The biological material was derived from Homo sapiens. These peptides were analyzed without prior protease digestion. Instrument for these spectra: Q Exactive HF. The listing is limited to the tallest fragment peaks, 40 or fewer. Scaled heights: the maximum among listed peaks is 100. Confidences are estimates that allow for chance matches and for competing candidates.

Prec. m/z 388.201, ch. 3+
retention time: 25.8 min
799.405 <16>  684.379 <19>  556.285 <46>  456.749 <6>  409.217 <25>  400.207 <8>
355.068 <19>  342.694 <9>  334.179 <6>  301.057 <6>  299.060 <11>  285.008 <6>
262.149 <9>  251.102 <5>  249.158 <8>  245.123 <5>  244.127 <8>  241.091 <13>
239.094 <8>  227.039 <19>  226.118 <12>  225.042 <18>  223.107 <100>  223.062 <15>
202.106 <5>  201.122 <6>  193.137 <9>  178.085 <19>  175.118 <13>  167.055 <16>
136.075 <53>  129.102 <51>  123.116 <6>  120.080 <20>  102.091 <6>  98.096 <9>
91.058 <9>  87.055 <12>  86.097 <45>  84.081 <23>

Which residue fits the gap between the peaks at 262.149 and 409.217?
A difference of 147.068 is observed; it matches phenylalanine (F), residue mass 147.068.

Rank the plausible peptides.
1) SYLDKFFSR (0.99)

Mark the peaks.
a2+ 223.107
immonium Y 136.075
y4+ 556.285
immonium L/I 86.097
y3+ 409.217
immonium K-NH3 84.081
immonium F 120.080
y5+ 684.379
y6+ 799.405
y1+ 175.118
y2+ 262.149
y5++ 342.694
int. DK 244.127
y6++ 400.207
y5-NH3++ 334.179
y7++ 456.749
b2+ 251.102
y2-NH3+ 245.123

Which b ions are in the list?
b2.

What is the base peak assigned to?
The signal at m/z 223.107 is annotated a2+: the first 2 residues (SY), charge 1+, minus CO.

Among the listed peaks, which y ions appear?
y1, y2, y3, y4, y5, y6 and y7.